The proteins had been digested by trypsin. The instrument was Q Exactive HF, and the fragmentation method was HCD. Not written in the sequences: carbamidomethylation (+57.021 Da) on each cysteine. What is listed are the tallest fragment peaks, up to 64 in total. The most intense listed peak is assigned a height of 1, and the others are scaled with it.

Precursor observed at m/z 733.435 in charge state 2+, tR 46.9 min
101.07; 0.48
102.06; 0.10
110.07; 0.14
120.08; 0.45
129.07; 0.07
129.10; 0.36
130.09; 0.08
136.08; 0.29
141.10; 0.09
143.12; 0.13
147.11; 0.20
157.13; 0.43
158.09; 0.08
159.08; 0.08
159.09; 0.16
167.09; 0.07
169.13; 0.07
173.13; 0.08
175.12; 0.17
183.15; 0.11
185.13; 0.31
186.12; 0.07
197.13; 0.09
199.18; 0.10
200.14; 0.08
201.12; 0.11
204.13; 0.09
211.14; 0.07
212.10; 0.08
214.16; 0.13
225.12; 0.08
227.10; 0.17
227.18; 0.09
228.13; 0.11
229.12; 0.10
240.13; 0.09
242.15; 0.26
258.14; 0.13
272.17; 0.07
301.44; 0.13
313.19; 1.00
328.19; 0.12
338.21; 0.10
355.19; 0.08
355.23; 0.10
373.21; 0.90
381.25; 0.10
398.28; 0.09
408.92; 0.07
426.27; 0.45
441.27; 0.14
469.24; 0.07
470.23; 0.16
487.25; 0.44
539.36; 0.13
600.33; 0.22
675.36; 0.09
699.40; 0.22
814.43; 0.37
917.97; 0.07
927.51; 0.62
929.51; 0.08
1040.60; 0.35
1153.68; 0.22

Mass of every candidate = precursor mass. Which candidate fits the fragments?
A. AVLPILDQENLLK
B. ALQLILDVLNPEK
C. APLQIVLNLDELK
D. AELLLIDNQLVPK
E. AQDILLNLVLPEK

Choice B (ALQLILDVLNPEK). Matched b and y ion counts: 2 for A, 13 for B, 1 for C, 1 for D and 2 for E.

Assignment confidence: 99%
Fragment ions:
| m/z | ion |
|---|---|
| 101.07 | imm Q |
| 102.06 | imm E |
| 129.10 | y1-18 |
| 130.09 | y1-17 |
| 147.11 | y1 |
| 157.13 | a2 |
| 185.13 | b2 |
| 199.18 | LI-28 internal |
| 200.14 | LN-28 internal |
| 201.12 | LD-28 internal |
| 212.10 | NP internal |
| 214.16 | LQ-28 internal |
| 227.10 | PE internal |
| 227.18 | LI internal |
| 228.13 | LN internal |
| 229.12 | LD internal |
| 242.15 | LQ internal |
| 258.14 | y2-18 |
| 313.19 | b3 |
| 328.19 | LDV internal |
| 355.19 | y3-18 |
| 355.23 | LQL internal |
| 373.21 | y3 |
| 398.28 | a4 |
| 426.27 | b4 |
| 441.27 | ILDV internal |
| 469.24 | y4-18 |
| 470.23 | y4-17 |
| 487.25 | y4 |
| 539.36 | b5 |
| 600.33 | y5 |
| 699.40 | y6 |
| 814.43 | y7 |
| 927.51 | y8 |
| 1040.60 | y9 |
| 1153.68 | y10 |